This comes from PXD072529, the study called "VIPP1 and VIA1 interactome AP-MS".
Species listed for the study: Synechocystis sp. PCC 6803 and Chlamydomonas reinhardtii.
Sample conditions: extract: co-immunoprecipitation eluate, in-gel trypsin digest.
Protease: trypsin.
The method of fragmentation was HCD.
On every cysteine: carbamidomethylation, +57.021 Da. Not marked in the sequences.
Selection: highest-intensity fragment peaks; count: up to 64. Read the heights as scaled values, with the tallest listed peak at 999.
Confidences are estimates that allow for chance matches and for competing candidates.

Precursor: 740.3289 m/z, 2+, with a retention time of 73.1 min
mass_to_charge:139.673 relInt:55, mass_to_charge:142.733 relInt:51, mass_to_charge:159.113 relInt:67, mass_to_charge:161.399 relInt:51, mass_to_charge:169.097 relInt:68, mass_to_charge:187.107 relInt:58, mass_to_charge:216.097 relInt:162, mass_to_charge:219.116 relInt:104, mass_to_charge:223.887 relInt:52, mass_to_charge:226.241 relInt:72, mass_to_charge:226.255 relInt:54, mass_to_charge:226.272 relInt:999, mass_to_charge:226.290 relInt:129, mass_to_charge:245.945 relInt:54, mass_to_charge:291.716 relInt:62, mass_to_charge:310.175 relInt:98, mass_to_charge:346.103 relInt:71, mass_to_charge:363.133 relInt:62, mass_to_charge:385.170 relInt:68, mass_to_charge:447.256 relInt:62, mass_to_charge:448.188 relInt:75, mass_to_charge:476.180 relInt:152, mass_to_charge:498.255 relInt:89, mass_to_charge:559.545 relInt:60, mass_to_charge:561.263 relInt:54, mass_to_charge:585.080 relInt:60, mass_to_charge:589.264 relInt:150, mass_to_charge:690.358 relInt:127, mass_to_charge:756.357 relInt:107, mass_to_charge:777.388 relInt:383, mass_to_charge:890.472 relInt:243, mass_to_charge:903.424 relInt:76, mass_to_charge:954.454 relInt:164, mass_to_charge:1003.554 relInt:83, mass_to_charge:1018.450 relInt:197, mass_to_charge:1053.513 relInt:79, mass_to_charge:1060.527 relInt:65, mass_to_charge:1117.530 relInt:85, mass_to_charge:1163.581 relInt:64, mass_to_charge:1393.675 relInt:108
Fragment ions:
y2: 310.175
y6: 756.357
y7: 903.424
y8: 1018.450
y9: 1117.530
b2: 216.097
b3: 363.133
y8-CH4SO: 954.454
b3-NH3: 346.103
Peptide: TNM(ox)VDFAM(ox)DIYK (99%)
PTMs: oxidation on M3 and oxidation on M8
Precursor error: +0.7 ppm
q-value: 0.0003
Source protein: Eukaryotic translation initiation factor 3 subunit E (CHLRE_12g498100v5, A8JGK5)
Position in protein: 50-61
Order taken from the database: T1-N2, A7-I10, Y11-K12